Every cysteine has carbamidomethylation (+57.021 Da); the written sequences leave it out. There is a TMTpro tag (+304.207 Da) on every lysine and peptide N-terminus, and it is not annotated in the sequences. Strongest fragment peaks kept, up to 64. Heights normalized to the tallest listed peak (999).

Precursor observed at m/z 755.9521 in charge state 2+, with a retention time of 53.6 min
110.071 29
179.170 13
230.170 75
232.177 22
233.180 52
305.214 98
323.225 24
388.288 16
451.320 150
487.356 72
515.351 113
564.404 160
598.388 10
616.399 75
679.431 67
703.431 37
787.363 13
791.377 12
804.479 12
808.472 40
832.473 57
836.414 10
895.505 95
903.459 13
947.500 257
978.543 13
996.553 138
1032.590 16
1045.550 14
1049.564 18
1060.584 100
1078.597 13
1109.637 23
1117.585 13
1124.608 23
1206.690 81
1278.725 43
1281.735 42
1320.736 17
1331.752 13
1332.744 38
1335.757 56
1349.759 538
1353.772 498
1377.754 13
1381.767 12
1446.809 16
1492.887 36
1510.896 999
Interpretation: PITSEDIK
Posterior probability: 99%
Matched intensity: 59%
Source protein: ATP-dependent 6-phosphofructokinase, muscle type (Pfkm, P47858)
Residues the ladder does not order: none
Peak annotations:
1510.896: parent
947.500: b6
564.404: y2
451.320: y1
996.553: y6
515.351: b2
1060.584: b7
305.214: tag ion
895.505: y5
616.399: b3
487.356: a2
679.431: y3
832.473: b5
808.472: y4
703.431: b4
1109.637: y7
1032.590: a7
978.543: y6-18
804.479: a5
598.388: b3-18

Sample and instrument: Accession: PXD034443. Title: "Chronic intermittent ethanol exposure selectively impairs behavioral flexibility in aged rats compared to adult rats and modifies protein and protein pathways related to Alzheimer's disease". This sample is of Rattus norvegicus origin. The sample: material: hippocampus; time: aged (70 weeks old at start); tmt mix: ethanol gavage and water gavage rats; fraction: 1. Proteolysis: trypsin. Instrument of acquisition: Q Exactive HF.